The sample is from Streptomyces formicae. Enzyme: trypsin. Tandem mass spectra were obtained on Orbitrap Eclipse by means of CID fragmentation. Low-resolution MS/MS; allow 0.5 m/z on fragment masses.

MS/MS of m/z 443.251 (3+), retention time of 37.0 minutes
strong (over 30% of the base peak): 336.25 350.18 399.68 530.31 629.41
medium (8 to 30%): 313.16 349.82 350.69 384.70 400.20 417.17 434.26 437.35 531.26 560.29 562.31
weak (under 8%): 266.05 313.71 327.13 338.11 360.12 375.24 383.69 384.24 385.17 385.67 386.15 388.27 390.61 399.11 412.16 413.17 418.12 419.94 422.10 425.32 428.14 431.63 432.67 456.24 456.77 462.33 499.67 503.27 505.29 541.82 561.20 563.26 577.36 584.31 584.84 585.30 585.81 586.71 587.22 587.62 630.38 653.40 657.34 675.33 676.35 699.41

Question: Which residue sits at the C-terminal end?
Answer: Arginine [R].

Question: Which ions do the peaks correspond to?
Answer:
417.17 y(4)+
530.31 y(5)+ +I
629.41 y(6)+ +V
383.69 y(7)++ +H
434.26 b(1)+ +[TMTpro]-E
562.31 b(3)+ +AG
699.41 b(4)+ +H
350.18 b(4)++
399.68 b(5)++ +V
456.24 b(6)++ +I
437.35 p-H2O+++
418.12 y(4)+ iso1
531.26 y(5)+ iso1
563.26 b(3)+ iso1
630.38 y(6)+ iso1

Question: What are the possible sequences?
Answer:
#1 [TMTpro]-EAGHVIGNAR: secure, 99%

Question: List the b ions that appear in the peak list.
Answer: b1, b3, b4, b5 and b6.

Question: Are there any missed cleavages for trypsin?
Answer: Missed cleavages: none.